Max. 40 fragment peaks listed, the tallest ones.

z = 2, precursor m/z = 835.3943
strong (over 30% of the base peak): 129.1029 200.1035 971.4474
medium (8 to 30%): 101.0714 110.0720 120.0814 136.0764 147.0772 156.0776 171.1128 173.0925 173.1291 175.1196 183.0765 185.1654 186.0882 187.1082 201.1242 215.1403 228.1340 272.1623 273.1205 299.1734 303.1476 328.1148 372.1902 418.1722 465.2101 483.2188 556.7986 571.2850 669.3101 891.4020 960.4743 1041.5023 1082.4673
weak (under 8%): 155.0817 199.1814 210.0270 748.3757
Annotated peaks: 156.0776 is y(1) +H | 303.1476 is y(2) +F | 418.1722 is y(3) +D | 971.4474 is y(8) | 200.1035 is b(2) +AQ | 299.1734 is b(3) +V | 571.2850 is b(6) +SNA | 1082.4673 is y(9)-NH3 | 183.0765 is b(2)-NH3 | 483.2188 is b(5)-NH3 | 186.0882 is int. NA | 187.1082 is int. VS | 228.1340 is int. QV | 273.1205 is int. SNA | 328.1148 is int. PDD | 372.1902 is int. VSNA | 669.3101 is int. PDDLID | 101.0714 is Q immonium | 110.0720 is H immonium | 120.0814 is F immonium
Best hit: AQVSNAQPDDLIDFH
Certainty: near certain, 99%
Runners-up: -
PTMs: none
Molecular formula: C72H108N20O26
Precursor mass error: -0.2 ppm
Backbone bonds with an ion: 7 of 14
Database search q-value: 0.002
Source protein: Coatomer subunit beta (AXG93_369s1130, A0A176VSJ2)
Location: 669-683
Precursor neutral mass: 1668.774 Da
Order taken from the database: A1-Q2, S4-A6, P8-I12

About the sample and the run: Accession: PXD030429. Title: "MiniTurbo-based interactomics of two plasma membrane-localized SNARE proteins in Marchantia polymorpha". organism=Marchantia polymorpha. The proteins were cleaved with trypsin. Run on Q Exactive, fragmented with HCD.